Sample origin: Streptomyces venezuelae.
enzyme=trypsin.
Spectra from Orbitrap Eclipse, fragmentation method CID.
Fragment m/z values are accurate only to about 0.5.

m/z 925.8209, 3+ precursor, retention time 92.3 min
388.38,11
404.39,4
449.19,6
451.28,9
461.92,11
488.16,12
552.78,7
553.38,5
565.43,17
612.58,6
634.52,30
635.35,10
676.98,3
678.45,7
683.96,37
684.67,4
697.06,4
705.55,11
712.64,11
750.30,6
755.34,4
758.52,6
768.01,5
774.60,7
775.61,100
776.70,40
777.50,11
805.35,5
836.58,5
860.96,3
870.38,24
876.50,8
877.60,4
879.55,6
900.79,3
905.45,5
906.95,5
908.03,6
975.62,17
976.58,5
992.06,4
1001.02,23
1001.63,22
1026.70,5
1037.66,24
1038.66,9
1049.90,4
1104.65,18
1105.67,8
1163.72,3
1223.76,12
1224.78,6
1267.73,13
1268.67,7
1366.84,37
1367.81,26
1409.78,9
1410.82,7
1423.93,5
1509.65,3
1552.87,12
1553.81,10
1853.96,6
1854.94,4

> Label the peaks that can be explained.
{"y1 +K[+304.2071]": 451.28, "y2 +N": 565.43, "y3 +L": 678.45, "y4 +P": 775.61, "y4++": 388.38, "y5++ +F": 461.92, "y6 +D": 1037.66, "y7 +W": 1223.76, "y7++": 612.58, "y8++ +E": 676.98, "y9 +G": 1409.78, "y9++": 705.55, "y11++ +YV": 836.58, "b1 +[+304.2071]-V": 404.39, "b7": 876.50, "b8 +V": 975.62, "b9 +E": 1104.65, "b10 +Y": 1267.73, "b10++": 634.52, "b11 +V": 1366.84, "b11++": 683.96, "b12 +G": 1423.93, "b12++": 712.64, "b13 +E": 1552.87, "b14++ +W": 870.38, "b15 +D": 1853.96, "b16++ +F": 1001.02, "y4-NH3": 758.52, "b13-H2O++": 768.01, "b14-H2O++": 860.96, "b16-H2O++": 992.06, "y4 isotope": 776.70, "b7 isotope": 877.60, "b8 isotope": 976.58, "y6 isotope": 1038.66, "b9 isotope": 1105.67, "y7 isotope": 1224.78, "b10 isotope": 1268.67, "b11 isotope": 1367.81, "y9 isotope": 1410.82, "b13 isotope": 1553.81, "b15 isotope": 1854.94}

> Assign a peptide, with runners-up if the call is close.
1) [+304.2071]-VGTGGEAVEYVGEWDFPLNK[+304.2071]: near certain

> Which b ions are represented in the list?
b1, b7, b8, b9, b10, b11, b12, b13, b14, b15 and b16.

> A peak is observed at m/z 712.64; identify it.
m/z 712.64 is assigned as b12++, that is, the first 12 residues (VGTGGEAVEYVG), charge 2+.